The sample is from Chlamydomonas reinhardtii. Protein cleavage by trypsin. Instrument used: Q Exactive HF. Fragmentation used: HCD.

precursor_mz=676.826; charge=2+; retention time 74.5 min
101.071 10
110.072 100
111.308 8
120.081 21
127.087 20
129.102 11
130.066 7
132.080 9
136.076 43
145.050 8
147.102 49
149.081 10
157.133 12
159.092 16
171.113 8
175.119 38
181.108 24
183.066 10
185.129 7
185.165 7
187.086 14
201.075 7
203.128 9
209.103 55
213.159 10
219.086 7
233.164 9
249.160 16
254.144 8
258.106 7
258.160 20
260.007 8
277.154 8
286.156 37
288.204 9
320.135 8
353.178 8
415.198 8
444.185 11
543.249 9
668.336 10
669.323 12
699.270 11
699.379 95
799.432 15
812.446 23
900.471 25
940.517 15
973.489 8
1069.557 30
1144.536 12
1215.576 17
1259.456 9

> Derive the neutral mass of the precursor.
First m/z − 1.00728, then × 2: 1351.637 Da.

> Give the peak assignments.
y1 175.12
y2 288.20
y6 799.43
y7 900.47
y9 1144.54
y10 1215.58
b2 209.10
b3-H2O 320.14
a2 181.11
Imm-H 110.07
Imm-W 159.09

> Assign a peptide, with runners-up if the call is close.
HAEDTPMPWLR
Est. probability: 0.99

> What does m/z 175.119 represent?
The ion y1 gives the peak at m/z 175.119; it corresponds to the last residue (R), charge 1+.